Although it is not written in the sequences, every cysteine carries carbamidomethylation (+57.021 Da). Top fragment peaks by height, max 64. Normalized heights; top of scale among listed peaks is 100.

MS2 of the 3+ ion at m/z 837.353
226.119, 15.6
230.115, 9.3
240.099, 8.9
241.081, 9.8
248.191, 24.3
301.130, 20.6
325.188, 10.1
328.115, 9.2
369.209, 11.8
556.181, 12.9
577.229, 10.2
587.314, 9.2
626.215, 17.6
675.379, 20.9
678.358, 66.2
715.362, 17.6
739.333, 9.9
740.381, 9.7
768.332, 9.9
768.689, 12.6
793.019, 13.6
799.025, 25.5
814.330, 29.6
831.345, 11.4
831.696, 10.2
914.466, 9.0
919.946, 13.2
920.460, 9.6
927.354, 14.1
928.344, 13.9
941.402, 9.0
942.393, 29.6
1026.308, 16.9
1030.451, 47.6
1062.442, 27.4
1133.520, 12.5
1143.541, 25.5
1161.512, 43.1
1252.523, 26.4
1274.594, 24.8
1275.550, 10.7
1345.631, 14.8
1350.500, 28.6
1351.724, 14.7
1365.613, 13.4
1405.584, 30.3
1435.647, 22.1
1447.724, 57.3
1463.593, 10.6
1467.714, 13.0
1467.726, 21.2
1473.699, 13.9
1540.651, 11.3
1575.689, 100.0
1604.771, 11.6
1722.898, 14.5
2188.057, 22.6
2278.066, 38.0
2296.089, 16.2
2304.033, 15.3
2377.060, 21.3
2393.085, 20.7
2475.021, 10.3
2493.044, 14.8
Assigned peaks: 248.19 is y2+ +PK[Label:2H(4)], 1030.45 is y10+, 1143.54 is y11+ +L, 1467.71 is y14+ +PQV, 1604.77 is y15+ +H, 919.95 is y17++ +PH, 814.33 is y8-NH3+, 941.40 is y9-H2O+, 942.39 is y9-NH3+, 240.10 is b2-H2O+, 241.08 is b2-NH3+, 328.12 is b3-NH3+, 1026.31 is b8-NH3+, 626.22 is b10-NH3++, 1350.50 is b11-NH3+, 1463.59 is b12-NH3+, 230.12 is a2+, 325.19 is internal PQV
Peptide call: QESCS[Phospho]PHHPQVLAQQGSGSS[Phospho]PK[Label:2H(4)]
Estimated probability: 40%
Other candidates: QESCS[Phospho]PHHPQVLAQQGS[Phospho]GSSPK[Label:2H(4)] - 30%; QESCS[Phospho]PHHPQVLAQQGSGS[Phospho]SPK[Label:2H(4)] - 10%; QES[Phospho]CSPHHPQVLAQQGSGSS[Phospho]PK[Label:2H(4)] - 5%; other - 15%
Same sequence; the site is what is uncertain.
Protein match: Zinc finger protein 687 (ZNF687, Q8N1G0)
Location: 223-244
Taxon: Homo sapiens
Measured neutral mass: 2509.037 Da

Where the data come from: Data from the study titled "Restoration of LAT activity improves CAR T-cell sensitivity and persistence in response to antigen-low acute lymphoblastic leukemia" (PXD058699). Material from Homo sapiens was analysed. The peptides come from proteins digested with trypsin. Instrument of acquisition: Q Exactive HF-X. The peak lists were processed by MaxQuant, which moves fragments of known charge to their 1+ m/z.